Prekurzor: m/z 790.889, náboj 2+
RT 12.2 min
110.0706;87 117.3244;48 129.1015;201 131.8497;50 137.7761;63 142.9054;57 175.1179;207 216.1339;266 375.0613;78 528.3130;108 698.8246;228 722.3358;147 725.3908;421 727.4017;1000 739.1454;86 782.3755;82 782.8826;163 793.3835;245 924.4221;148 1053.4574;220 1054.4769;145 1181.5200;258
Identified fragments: 175.1179 (y1); 528.3130 (b5); 698.8246 (y13^2+); 722.3358 (y7); 782.3755 (precursor-NH3^2+); 793.3835 (y8); 924.4221 (y9); 1053.4574 (y10); 1181.5200 (y11)
Proposed peptides:
1. ALSKQEMASASSSQR, 0.99
Modifications: none | Chemical formula: C62H109N21O25S | Monoisotopic mass: 1579.7624 Da | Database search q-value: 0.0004 | Observed mass: 1579.763 Da

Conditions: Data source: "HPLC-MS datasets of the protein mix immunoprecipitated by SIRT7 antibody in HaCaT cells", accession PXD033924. Organism(s): Homo sapiens. Sample conditions: strain: HaCaT; material: keratinocyte cell lysate; medium: DMEM with 10% fetal bovine serum. enzyme=trypsin. Spectra were recorded on Orbitrap Fusion using HCD fragmentation.